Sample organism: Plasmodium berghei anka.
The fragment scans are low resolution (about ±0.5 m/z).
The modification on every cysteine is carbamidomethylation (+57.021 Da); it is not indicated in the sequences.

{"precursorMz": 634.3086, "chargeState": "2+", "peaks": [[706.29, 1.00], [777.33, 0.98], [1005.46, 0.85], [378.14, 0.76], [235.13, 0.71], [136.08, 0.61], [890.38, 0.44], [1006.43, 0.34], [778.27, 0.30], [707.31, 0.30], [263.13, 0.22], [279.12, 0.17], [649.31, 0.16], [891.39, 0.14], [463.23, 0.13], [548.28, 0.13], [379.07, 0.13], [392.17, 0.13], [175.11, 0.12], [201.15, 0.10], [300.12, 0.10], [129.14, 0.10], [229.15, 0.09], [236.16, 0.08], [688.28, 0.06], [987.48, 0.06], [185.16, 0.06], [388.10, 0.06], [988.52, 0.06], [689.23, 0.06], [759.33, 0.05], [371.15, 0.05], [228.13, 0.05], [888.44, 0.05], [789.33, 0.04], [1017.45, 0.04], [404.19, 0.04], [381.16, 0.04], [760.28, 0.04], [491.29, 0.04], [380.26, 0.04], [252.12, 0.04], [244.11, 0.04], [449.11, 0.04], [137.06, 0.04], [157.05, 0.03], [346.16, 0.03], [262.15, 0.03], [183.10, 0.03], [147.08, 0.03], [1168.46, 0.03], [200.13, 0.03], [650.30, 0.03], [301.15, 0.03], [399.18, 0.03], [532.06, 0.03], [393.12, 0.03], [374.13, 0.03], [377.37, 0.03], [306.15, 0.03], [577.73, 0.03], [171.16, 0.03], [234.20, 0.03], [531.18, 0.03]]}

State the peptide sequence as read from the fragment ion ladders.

The precursor is at m/z 634.3086, its charge is 2+, and its neutral mass is 1266.603 Da.

y series, C-terminal end first, starting from the mass of water plus a proton (19.018):
y1 175.11: +156.09 = R
y3 388.10: +212.99 = maybe G + R, or N + V; order not shown
y4 548.28: +160.18 = C(+57.02)
y5 649.31: +101.03 = T
y6 706.29: +56.98 = G
y7 777.33: +71.04 = A
y8 890.38: +113.05 = L/I
y9 1005.46: +115.08 = D
y10 1168.46: +163.00 = Y
Delta mass, final y ion to intact peptide (MH+): 99.15 = V

Start at 1.007 (a proton) and follow the b series from the N-terminus:
b2 263.13: +262.12 = maybe D + F, or D + M(+15.99), or M + M, or V + Y; order not shown
b3 378.14: +115.01 = D
b4 491.29: +113.15 = L/I

So far the sequence reads VYDLAGTC[gap 212.99]R, with masses in place of the unread parts. L stands for leucine or isoleucine, which have the same mass.

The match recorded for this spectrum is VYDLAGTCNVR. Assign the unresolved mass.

212.99: NV, 213.111 by calculation
The peptide's calculated mass is 1266.603 Da.

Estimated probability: 99%
Marked peaks:
Y immonium	136.08
y1-H2O+	157.05
y1+	175.11
a2+	235.13
b2+	263.13
y3-NH3+	371.15
b3+	378.14
b3+ 13C	379.07
y3+	388.10
a4+	463.23
b4+	491.29
y4-NH3+	531.18
y4+	548.28
y5+	649.31
y5+ 13C	650.30
y6-H2O+	688.28
y6+	706.29
y6+ 13C	707.31
y7-H2O+	759.33
y7+	777.33
y7+ 13C	778.27
y8+	890.38
y8+ 13C	891.39
y9-H2O+	987.48
y9+	1005.46
y9+ 13C	1006.43
y10+	1168.46